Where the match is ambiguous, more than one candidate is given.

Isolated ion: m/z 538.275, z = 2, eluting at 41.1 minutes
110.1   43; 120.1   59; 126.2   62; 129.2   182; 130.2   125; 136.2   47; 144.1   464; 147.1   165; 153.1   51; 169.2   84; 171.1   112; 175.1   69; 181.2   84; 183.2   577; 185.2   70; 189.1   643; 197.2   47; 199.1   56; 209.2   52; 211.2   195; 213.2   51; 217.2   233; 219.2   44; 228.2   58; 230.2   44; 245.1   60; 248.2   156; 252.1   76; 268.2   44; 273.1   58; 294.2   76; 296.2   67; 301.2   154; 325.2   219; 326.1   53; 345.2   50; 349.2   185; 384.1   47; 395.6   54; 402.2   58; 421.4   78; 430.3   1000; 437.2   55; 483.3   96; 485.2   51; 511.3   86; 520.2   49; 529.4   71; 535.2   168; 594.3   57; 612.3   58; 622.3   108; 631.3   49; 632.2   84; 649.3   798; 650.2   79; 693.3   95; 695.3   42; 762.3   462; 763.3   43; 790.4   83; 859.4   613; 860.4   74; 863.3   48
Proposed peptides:
  DTPINWTTK 0.99
PTMs: none
Formula: C48H74N12O16
Calculated mass: 1074.5346 Da
Matched intensity: 58%
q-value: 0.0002
Residues whose order the peaks leave open: D1-T2
Peak annotations:
147.1 y1
248.2 y2
349.2 y3
535.2 y4
268.2 y4++
649.3 y5
325.2 y5++
762.3 y6
859.4 y7
430.3 y7++
217.2 b2
129.2 y1-H2O
230.2 y2-H2O
631.3 y5-H2O
632.2 y5-NH3
199.1 b2-H2O
296.2 b3-H2O
189.1 a2
529.4 precursor-H2O++
650.2 y5 isotope
763.3 y6 isotope
860.4 y7 isotope

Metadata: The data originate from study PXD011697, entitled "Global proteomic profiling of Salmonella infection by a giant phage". The sample material stems from Salmonella phage SPN3US. Sample conditions: material: cells; medium: M9CA medium with glucose. The protease used was trypsin. Instrument for these spectra: Orbitrap Fusion Lumos. Fragment masses are of low resolution, good to about 0.5 m/z.